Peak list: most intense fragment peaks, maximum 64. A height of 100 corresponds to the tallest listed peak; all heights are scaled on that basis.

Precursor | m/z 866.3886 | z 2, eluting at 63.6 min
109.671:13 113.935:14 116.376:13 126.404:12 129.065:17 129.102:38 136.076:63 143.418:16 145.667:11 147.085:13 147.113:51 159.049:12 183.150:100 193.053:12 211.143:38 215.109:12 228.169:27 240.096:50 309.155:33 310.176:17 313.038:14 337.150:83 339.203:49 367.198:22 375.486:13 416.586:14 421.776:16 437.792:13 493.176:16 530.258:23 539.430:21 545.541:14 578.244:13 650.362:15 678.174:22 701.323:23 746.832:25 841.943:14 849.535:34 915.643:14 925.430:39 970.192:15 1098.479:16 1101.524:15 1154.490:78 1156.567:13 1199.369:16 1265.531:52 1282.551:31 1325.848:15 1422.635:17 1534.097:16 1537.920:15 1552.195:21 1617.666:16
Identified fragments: y1-H2O at 129.102, Imm-Y at 136.076, y1 at 147.113, internal PL-CO at 183.150, internal PL at 211.143, b2 at 240.096, a3 at 309.155, y2 at 310.176, b3 at 337.150, internal QPL at 339.203, y3 at 367.198, y4 at 530.258, y6 at 701.323, y14²⁺ at 746.832, y8 at 925.430, y11 at 1154.490, y12-NH3 at 1265.531, y12 at 1282.551
Leading candidate: (pyro)-QQPLQGGDHSGNYGYK, firm
Molecular formula: C75H106N22O26
Calculated mass: 1730.7649 Da
Bond coverage: 10 of 15
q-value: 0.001
Protein match: Heterogeneous nuclear ribonucleoprotein Q (SYNCRIP, O60506)
Protein's organism: Homo sapiens
Neutral mass: 1730.763 Da

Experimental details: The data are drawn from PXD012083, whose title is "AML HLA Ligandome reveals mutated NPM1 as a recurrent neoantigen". Organism of origin: Homo sapiens. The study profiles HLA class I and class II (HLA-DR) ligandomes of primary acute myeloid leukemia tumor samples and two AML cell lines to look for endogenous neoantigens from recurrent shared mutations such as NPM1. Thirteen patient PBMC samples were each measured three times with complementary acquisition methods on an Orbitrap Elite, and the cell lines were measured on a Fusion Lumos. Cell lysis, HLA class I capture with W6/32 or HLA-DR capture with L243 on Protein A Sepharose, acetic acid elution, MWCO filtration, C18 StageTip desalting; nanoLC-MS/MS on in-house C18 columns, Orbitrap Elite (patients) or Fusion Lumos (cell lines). Experimental condition: material: peripheral blood mononuclear cells; clinical group: acute myeloid leukemia; extract: HLA-bound peptides (immunoprecipitation). Protease: none. Ions fragmented via HCD.